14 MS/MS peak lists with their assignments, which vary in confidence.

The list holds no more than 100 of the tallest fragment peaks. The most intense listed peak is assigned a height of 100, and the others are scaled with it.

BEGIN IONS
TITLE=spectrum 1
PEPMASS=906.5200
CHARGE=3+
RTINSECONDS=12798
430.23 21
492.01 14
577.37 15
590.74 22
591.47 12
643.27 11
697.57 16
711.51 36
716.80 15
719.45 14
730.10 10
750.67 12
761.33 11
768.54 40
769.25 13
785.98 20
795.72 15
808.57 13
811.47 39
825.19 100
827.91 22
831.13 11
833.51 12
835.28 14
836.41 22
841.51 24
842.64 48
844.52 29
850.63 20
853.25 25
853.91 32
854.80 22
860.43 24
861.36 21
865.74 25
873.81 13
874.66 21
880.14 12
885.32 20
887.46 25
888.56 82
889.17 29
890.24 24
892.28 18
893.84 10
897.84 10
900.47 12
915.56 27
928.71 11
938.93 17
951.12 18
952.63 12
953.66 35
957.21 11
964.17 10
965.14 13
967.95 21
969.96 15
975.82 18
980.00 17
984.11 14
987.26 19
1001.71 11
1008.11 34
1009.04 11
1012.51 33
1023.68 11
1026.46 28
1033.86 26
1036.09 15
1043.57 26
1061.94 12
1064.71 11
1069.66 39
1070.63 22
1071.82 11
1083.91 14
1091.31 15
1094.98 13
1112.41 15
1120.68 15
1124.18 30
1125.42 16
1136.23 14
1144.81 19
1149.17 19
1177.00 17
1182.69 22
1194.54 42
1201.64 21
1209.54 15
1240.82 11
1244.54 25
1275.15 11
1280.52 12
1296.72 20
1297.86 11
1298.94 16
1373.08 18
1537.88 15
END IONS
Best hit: [TMT6plex]-LTQAAVETHLQNLGLGGELILAAR, 99%
Backbone bonds with an ion: 10 of 23
Peaks accounted for: 430.23 [y4], 842.64 [y8], 1012.51 [y10], 1069.66 [y11], 1182.69 [y12], 1296.72 [y13], 1537.88 [y15], 888.56 [y17++], 643.27 [b4], 1043.57 [b8], 711.51 [b11++], 768.54 [b12++], 825.19 [b13++], 853.91 [b14++], 1144.81 [b20++], 1070.63 [y11 isotope], 1297.86 [y13 isotope]

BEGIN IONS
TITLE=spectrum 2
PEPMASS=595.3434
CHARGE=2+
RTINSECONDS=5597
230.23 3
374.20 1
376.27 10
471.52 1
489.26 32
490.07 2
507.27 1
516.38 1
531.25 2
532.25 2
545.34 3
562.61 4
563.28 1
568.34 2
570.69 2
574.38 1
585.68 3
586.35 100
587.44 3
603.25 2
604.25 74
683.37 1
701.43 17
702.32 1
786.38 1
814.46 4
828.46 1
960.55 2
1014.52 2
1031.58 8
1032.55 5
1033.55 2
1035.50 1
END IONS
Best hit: [TMT6plex]-GSDDPIK[TMT6plex], 99%
Backbone bonds with an ion: 4 of 6
Peaks accounted for: 376.27 [y1], 701.43 [y4], 374.20 [b2], 604.25 [b4], 814.46 [b6], 568.34 [y3-H2O], 489.26 [b3 or y2], 702.32 [y4 isotope]

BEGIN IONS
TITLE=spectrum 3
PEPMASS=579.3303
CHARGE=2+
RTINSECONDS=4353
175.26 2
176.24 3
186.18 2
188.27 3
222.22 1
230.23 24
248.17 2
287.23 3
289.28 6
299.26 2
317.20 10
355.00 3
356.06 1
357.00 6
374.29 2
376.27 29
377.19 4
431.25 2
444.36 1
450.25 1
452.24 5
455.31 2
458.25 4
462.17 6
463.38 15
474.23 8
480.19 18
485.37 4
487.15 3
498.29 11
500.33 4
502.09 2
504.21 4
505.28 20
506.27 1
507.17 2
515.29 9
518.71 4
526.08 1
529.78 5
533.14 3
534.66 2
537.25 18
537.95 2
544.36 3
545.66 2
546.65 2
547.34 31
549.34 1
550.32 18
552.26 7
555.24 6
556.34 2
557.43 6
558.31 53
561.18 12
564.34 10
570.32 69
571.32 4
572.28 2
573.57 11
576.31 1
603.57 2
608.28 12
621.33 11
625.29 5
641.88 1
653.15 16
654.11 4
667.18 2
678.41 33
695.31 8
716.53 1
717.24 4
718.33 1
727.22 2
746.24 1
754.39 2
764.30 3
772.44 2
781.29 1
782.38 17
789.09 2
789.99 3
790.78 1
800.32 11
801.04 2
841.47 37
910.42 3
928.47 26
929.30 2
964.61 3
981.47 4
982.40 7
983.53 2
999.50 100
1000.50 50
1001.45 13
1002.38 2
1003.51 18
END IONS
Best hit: [TMT6plex]-SYGASSK[TMT6plex], 99%
Backbone bonds with an ion: 6 of 6
Peaks accounted for: 376.27 [y1], 463.38 [y2], 550.32 [y3], 621.33 [y4], 678.41 [y5], 841.47 [y6], 317.20 [b1], 480.19 [b2], 537.25 [b3], 608.28 [b4], 695.31 [b5], 782.38 [b6], 462.17 [b2-H2O], 764.30 [b6-H2O], 289.28 [a1], 452.24 [a2], 570.32 [parent-H2O++], 377.19 [y1 isotope]

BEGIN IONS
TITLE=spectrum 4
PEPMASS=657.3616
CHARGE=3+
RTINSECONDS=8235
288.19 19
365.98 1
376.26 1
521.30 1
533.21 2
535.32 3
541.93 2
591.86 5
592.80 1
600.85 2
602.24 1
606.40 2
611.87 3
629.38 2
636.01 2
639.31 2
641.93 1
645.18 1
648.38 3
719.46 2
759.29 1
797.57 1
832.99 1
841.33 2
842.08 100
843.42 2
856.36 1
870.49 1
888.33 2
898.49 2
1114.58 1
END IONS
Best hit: [TMT6plex]-SSEPEEIIPSRLDIR, 90%
Backbone bonds with an ion: 1 of 14
Peaks accounted for: 288.19 [y2], 842.08 [b13++]

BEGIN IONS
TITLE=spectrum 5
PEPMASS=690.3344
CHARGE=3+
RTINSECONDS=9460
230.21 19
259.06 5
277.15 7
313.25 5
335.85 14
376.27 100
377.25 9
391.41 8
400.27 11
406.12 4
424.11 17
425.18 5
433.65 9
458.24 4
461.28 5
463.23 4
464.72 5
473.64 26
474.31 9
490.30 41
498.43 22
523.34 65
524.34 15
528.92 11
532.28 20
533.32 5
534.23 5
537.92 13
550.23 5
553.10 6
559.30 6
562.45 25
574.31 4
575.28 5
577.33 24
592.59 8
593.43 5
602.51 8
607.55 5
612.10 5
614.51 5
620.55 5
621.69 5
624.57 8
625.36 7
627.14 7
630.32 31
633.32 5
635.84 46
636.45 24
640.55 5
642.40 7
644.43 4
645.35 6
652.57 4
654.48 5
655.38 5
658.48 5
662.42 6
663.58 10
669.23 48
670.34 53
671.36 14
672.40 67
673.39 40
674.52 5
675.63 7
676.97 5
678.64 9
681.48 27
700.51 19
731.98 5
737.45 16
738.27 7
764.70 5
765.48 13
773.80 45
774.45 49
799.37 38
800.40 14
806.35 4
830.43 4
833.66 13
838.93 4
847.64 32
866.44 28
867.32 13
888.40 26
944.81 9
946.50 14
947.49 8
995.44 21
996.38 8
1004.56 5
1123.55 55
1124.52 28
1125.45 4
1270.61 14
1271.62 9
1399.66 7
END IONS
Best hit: [TMT6plex]-TENYEEQFEM[Oxidation]FK[TMT6plex], 99%
Backbone bonds with an ion: 9 of 11
Peaks accounted for: 376.27 [y1], 523.34 [y2], 670.34 [y3], 335.85 [y3++], 799.37 [y4], 400.27 [y4++], 946.50 [y5], 537.92 [y6++], 602.51 [y7++], 574.31 [b3], 737.45 [b4], 866.44 [b5], 433.65 [b5++], 995.44 [b6], 498.43 [b6++], 1123.55 [b7], 562.45 [b7++], 1270.61 [b8], 635.84 [b8++], 1399.66 [b9], 700.51 [b9++], 773.80 [b10++], 847.64 [b11++], 528.92 [y6-H2O++], 377.25 [y1 isotope], 524.34 [y2 isotope], 671.36 [y3 isotope], 738.27 [b4 isotope], 800.40 [y4 isotope], 867.32 [b5 isotope], 947.49 [y5 isotope], 996.38 [b6 isotope], 1124.52 [b7 isotope], 1271.62 [b8 isotope]

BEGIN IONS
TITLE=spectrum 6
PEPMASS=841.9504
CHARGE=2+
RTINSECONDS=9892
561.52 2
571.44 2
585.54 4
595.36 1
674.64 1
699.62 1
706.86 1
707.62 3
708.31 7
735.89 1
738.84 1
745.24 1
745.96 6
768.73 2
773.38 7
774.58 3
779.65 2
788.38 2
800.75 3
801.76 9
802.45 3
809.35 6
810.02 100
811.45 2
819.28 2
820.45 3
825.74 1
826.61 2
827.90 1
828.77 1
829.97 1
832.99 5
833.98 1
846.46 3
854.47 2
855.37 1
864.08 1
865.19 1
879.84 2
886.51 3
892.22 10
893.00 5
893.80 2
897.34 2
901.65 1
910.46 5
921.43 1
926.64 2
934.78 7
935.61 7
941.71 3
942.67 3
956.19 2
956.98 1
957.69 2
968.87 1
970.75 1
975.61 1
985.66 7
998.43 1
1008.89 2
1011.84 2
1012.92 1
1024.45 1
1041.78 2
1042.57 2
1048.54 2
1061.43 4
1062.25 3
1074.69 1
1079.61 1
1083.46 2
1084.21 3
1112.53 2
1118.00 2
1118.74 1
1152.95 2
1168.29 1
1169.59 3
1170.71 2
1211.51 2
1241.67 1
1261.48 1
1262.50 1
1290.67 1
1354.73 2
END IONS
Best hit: [TMT6plex]-VLESDLVM[Oxidation]NVYR, 90%
Backbone bonds with an ion: 5 of 11
Peaks accounted for: 910.46 [y7], 1112.53 [y9], 1354.73 [y11], 773.38 [b5], 886.51 [b6], 985.66 [b7], 832.99 [parent-H2O++], 774.58 [b5 isotope]

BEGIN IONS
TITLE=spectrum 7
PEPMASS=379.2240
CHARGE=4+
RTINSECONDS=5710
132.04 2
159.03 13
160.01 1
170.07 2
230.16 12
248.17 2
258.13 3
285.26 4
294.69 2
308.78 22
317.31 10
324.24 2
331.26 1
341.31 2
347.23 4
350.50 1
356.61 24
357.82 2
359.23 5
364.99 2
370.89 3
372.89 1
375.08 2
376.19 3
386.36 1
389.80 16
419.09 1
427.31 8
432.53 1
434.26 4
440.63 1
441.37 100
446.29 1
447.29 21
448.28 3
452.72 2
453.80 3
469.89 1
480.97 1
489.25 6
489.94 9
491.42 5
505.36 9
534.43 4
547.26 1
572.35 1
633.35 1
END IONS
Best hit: [TMT6plex]-FGGRPHWAK[TMT6plex], 99%
Backbone bonds with an ion: 4 of 8
Peaks accounted for: 376.19 [y1], 447.29 [y2], 317.31 [y3++], 491.42 [b3], 441.37 [b6++], 534.43 [b7++], 356.61 [b7+++], 359.23 [y1-NH3], 159.03 [W immonium], 448.28 [y2 isotope]

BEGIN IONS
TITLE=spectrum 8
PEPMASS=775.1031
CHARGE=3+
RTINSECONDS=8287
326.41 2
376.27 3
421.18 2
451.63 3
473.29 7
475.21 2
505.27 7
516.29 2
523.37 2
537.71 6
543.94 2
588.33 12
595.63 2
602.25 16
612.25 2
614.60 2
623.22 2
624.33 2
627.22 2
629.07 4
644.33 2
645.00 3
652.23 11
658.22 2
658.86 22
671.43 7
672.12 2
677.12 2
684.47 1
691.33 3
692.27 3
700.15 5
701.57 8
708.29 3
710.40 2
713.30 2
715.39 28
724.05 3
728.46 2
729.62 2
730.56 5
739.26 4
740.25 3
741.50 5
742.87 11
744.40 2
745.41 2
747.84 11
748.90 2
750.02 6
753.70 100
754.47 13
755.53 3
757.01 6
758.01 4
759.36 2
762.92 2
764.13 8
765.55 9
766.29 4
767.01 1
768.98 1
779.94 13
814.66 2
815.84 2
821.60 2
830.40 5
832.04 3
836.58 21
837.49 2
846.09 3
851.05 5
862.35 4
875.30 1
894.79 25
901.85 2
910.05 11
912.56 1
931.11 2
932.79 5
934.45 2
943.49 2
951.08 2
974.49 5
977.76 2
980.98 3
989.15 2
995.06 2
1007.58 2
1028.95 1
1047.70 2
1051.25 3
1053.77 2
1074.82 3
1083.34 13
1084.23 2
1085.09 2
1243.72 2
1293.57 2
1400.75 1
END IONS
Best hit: [TMT6plex]-QK[TMT6plex]TEEELLEIM[Oxidation]EK[TMT6plex], 50%; else [TMT6plex]-QK[TMT6plex]TEEEILEIM[Oxidation]EK[TMT6plex], 50%
These differ only by I and L, which have the same mass.
Peaks accounted for (top candidate): 376.27 [y1], 505.27 [y2], 652.23 [y3], 765.55 [y4], 1007.58 [y6], 602.25 [b6++], 658.86 [b7++], 779.94 [b9++], 836.58 [b10++], 910.05 [b11++], 715.39 [b2 or b8++]

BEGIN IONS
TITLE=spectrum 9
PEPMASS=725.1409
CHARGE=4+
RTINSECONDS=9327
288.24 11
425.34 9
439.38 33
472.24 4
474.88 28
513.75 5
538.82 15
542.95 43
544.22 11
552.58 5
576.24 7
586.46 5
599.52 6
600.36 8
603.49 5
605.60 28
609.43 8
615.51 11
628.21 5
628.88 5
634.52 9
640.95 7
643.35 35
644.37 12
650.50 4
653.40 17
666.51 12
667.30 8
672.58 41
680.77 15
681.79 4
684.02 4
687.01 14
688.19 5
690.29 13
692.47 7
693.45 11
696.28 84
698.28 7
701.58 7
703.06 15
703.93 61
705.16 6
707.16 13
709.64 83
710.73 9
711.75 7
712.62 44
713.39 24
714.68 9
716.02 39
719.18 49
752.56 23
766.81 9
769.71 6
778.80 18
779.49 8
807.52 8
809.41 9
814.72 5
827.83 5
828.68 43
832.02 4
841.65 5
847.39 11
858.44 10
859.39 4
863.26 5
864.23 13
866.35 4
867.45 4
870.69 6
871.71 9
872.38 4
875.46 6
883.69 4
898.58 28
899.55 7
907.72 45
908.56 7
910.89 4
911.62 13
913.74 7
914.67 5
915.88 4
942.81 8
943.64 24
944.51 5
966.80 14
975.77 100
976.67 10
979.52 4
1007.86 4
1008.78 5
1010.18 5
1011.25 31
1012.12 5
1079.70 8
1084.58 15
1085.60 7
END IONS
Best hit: [TMT6plex]-WAGVPHAPVRTPDLSPEEEQLALR, 99%
Backbone bonds with an ion: 13 of 23
Peaks accounted for: 288.24 [y2], 472.24 [y4], 600.36 [y5], 858.44 [y7], 1084.58 [y9], 542.95 [y9++], 975.77 [y17++], 1011.25 [y18++], 1079.70 [y19++], 752.56 [y20+++], 544.22 [b3], 643.35 [b4], 439.38 [b6++], 474.88 [b7++], 807.52 [b13++], 538.82 [b13+++], 864.23 [b14++], 907.72 [b15++], 605.60 [b15+++], 847.39 [b21+++], 898.58 [b15-H2O++], 644.37 [b4 isotope], 1085.60 [y9 isotope]

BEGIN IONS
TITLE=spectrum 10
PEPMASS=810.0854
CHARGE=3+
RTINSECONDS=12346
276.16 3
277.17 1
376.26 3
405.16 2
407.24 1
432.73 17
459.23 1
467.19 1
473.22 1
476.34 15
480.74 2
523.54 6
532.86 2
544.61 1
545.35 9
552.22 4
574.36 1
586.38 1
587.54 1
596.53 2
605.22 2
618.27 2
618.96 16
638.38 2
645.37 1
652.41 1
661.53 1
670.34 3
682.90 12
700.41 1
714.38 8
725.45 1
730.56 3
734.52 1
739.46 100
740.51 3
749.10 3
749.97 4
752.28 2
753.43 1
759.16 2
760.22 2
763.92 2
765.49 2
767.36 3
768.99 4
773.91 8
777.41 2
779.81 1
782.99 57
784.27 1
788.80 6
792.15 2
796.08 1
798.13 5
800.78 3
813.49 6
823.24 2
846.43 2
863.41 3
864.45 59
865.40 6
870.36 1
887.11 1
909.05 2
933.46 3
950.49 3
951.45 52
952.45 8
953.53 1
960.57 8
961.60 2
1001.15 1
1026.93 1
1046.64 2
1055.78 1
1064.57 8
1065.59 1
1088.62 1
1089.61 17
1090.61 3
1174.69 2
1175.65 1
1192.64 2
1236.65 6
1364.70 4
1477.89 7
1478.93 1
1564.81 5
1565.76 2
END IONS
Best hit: [TMT6plex]-ENLQVFEFQLSPEDM[Oxidation]K[TMT6plex], 99%
Backbone bonds with an ion: 11 of 15
Peaks accounted for: 376.26 [y1], 638.38 [y3], 767.36 [y4], 864.45 [y5], 432.73 [y5++], 951.45 [y6], 476.34 [y6++], 1064.57 [y7], 532.86 [y7++], 1192.64 [y8], 670.34 [y9++], 714.38 [b4], 813.49 [b5], 960.57 [b6], 1089.61 [b7], 545.35 [b7++], 1236.65 [b8], 618.96 [b8++], 1364.70 [b9], 682.90 [b9++], 1477.89 [b10], 739.46 [b10++], 1564.81 [b11], 782.99 [b11++], 846.43 [y5-H2O], 933.46 [y6-H2O], 1046.64 [y7-H2O], 730.56 [b10-H2O++], 773.91 [b11-H2O++], 865.40 [y5 isotope], 952.45 [y6 isotope], 961.60 [b6 isotope], 1065.59 [y7 isotope], 1090.61 [b7 isotope], 1478.93 [b10 isotope], 1565.76 [b11 isotope]

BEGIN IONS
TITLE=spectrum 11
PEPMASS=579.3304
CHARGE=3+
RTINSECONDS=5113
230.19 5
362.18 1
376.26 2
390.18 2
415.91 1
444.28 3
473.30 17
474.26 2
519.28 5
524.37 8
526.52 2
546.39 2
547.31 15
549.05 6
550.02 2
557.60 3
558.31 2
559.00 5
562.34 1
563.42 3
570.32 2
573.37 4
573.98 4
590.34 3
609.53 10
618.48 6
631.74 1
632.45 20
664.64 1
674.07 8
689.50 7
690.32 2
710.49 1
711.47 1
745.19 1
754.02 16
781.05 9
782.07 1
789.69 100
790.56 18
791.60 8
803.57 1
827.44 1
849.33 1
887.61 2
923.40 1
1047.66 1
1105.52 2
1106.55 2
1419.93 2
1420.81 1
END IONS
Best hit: [TMT6plex]-C[Carbamidomethyl]EAVC[Carbamidomethyl]GK[TMT6plex]PK[TMT6plex], 99%
Backbone bonds with an ion: 6 of 8
Peaks accounted for: 473.30 [y2], 887.61 [y4], 1047.66 [y5], 524.37 [y5++], 573.98 [y6++], 609.53 [y7++], 674.07 [y8++], 519.28 [b2], 590.34 [b3], 689.50 [b4], 632.45 [b7++], 474.26 [y2 isotope], 690.32 [b4 isotope]

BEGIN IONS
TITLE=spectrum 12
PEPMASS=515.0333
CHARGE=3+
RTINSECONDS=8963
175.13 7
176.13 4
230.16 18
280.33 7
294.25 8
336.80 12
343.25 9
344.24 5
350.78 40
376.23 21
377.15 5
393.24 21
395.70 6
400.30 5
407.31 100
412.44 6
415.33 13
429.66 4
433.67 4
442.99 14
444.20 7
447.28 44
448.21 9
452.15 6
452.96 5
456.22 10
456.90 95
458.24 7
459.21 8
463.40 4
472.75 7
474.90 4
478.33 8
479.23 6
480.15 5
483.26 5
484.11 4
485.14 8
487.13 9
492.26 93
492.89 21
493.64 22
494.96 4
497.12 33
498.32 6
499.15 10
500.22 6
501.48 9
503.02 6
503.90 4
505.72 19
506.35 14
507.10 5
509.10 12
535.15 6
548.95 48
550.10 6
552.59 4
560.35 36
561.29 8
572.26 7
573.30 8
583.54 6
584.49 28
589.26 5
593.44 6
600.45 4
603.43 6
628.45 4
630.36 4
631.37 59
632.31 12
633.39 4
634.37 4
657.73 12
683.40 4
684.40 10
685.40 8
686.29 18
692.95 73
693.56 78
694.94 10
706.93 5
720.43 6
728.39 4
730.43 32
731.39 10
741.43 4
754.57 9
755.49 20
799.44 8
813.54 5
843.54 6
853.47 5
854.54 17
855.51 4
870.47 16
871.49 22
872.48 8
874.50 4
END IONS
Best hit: [TMT6plex]-K[TMT6plex]LLVALAK[TMT6plex], 99%
Backbone bonds with an ion: 6 of 7
Peaks accounted for: 376.23 [y1], 447.28 [y2], 560.35 [y3], 631.37 [y4], 730.43 [y5], 843.54 [y6], 350.78 [b2++], 813.54 [b3], 407.31 [b3++], 456.90 [b4++], 492.26 [b5++], 548.95 [b6++], 584.49 [b7++], 683.40 [b2-NH3], 509.10 [parent-H2O+++], 377.15 [y1 isotope], 448.21 [y2 isotope], 561.29 [y3 isotope], 632.31 [y4 isotope], 731.39 [y5 isotope]

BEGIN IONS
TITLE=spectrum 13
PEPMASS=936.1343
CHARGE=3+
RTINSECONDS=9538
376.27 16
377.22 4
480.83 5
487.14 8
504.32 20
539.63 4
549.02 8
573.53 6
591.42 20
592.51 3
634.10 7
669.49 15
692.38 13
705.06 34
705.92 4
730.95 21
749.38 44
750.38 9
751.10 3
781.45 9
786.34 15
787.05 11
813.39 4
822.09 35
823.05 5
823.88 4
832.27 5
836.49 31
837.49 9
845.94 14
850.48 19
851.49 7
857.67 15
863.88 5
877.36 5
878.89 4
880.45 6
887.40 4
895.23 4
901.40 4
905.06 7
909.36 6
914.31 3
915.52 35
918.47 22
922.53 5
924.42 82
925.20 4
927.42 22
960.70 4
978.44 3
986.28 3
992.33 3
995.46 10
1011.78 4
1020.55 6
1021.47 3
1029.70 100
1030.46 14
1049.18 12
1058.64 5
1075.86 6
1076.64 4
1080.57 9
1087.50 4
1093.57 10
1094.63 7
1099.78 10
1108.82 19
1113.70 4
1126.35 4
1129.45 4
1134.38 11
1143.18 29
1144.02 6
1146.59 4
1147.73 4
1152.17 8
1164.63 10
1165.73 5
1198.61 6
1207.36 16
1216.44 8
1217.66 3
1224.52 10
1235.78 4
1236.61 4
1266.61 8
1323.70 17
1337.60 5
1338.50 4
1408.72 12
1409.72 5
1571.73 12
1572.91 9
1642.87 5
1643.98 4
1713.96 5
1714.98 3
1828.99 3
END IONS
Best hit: [TMT6plex]-TVDQYPFGEAAYAADQTGTSQK[TMT6plex], 99%
Backbone bonds with an ion: 15 of 21
Peaks accounted for: 376.27 [y1], 504.32 [y2], 591.42 [y3], 692.38 [y4], 749.38 [y5], 850.48 [y6], 978.44 [y7], 1093.57 [y8], 1164.63 [y9], 1235.78 [y10], 863.88 [y15++], 836.49 [b5], 1080.57 [b7], 1266.61 [b9], 1337.60 [b10], 669.49 [b10++], 1408.72 [b11], 705.06 [b11++], 1571.73 [b12], 786.34 [b12++], 1642.87 [b13], 822.09 [b13++], 1713.96 [b14], 857.67 [b14++], 1828.99 [b15], 1029.70 [b17++], 1108.82 [b19++], 1152.17 [b20++], 1216.44 [b21++], 1146.59 [y9-H2O], 1020.55 [b17-H2O++], 1049.18 [b18-H2O++], 1099.78 [b19-H2O++], 1143.18 [b20-H2O++], 377.22 [y1 isotope], 592.51 [y3 isotope], 750.38 [y5 isotope], 837.49 [b5 isotope], 851.49 [y6 isotope], 1094.63 [y8 isotope], 1165.73 [y9 isotope], 1236.61 [y10 isotope], 1338.50 [b10 isotope], 1409.72 [b11 isotope], 1572.91 [b12 isotope], 1643.98 [b13 isotope], 1714.98 [b14 isotope]

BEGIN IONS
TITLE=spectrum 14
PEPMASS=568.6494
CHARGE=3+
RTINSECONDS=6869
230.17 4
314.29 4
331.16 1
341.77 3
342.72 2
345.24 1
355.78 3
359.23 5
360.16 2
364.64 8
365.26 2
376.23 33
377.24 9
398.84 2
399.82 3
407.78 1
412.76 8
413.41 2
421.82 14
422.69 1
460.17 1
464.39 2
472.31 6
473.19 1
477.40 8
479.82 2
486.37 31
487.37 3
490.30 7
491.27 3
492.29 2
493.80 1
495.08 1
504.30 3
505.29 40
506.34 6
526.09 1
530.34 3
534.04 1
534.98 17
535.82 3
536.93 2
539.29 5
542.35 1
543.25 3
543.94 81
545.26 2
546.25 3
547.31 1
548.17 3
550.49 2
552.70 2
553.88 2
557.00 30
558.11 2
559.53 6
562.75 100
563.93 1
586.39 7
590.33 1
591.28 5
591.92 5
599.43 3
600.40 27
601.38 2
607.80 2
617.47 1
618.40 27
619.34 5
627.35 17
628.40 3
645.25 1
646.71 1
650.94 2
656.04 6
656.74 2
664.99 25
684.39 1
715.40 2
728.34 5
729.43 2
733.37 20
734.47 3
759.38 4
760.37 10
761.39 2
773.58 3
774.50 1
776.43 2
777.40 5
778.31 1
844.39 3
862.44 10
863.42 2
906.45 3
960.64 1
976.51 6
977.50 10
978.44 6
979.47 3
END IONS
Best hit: [TMT6plex]-FIHTNEDLEK[TMT6plex], 99%
Backbone bonds with an ion: 8 of 9
Peaks accounted for: 376.23 [y1], 505.29 [y2], 618.40 [y3], 733.37 [y4], 862.44 [y5], 976.51 [y6], 539.29 [y7++], 490.30 [b2], 627.35 [b3], 728.34 [b4], 421.82 [b5++], 486.37 [b6++], 543.94 [b7++], 664.99 [b9++], 359.23 [y1-NH3], 472.31 [b2-H2O], 534.98 [b7-H2O++], 600.40 [b8++ or y3-H2O], 562.75 [parent-H2O+++], 360.16 [y1-NH3 isotope], 473.19 [b2-H2O isotope], 491.27 [b2 isotope], 506.34 [y2 isotope], 619.34 [y3 isotope], 628.40 [b3 isotope], 729.43 [b4 isotope], 734.47 [y4 isotope], 863.42 [y5 isotope]

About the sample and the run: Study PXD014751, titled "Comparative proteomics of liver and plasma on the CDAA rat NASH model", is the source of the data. Sampled organism(s): Rattus norvegicus. The sample: strain: Han Wistar (RjHan:WI); time: 12 weeks on diet; diet: CDAA and CSAA animals mixed in one TMT plex. The peptides come from proteins digested with trypsin. Fragment spectra were generated by CID and measured on Orbitrap Fusion Lumos. MS2 resolution: low (0.5 m/z tolerance).